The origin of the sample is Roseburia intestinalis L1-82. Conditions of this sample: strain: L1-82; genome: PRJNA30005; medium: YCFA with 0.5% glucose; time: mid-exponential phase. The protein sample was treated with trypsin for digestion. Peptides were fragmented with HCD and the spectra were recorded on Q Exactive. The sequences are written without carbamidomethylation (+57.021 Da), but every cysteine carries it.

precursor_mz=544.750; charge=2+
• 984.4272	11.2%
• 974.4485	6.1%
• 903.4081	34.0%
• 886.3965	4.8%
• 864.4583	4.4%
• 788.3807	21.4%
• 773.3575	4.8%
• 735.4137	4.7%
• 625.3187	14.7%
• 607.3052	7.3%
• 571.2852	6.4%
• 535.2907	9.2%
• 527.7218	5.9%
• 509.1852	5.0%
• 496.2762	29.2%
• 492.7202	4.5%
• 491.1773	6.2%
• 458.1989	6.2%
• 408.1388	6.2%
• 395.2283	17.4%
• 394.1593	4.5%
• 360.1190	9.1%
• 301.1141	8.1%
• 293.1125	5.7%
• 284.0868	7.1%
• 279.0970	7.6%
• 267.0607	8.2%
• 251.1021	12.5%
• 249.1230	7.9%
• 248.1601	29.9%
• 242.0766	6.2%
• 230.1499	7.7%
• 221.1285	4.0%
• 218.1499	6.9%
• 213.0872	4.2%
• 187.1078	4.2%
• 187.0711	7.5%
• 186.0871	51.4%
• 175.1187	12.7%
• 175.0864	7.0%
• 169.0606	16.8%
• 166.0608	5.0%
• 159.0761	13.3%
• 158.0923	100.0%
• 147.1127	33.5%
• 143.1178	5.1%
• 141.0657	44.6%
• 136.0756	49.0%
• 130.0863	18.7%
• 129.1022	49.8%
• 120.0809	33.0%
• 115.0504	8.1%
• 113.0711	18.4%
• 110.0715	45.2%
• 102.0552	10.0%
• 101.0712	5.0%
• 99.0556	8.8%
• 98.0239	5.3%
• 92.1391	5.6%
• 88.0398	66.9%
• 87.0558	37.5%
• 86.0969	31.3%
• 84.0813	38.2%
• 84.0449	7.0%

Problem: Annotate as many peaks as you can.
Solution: 147.11: y(1), 248.16: y(2), 395.23: y(3), 496.28: y(4), 625.32: y(5), 788.38: y(6), 903.41: y(7), 974.45: y(8), 186.09: b(2), 301.11: b(3), 129.10: y(1)-H2O, 130.09: y(1)-NH3, 230.15: y(2)-H2O, 607.31: y(5)-H2O, 169.06: b(2)-NH3, 284.09: b(3)-NH3, 87.06: a(1), 158.09: a(2), 159.08: internal AD-CO, 187.07: internal AD, 221.13: internal TF-CO, 249.12: internal TF, 251.10: internal DY-CO, 279.10: internal DY, 293.11: internal YE, 394.16: internal YET, 408.14: internal DYE, 509.19: internal DYET, 84.04: imm E-H2O, 84.08: imm K-NH3, 88.04: imm D, 102.06: imm E, 120.08: imm F, 136.08: imm Y

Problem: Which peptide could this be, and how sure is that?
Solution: NADYETFTK, very high

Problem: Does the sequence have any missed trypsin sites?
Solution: No.

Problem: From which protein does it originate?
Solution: Arginine biosynthesis bifunctional protein ArgJ (argJ, C7GEI1), residues 268 to 276.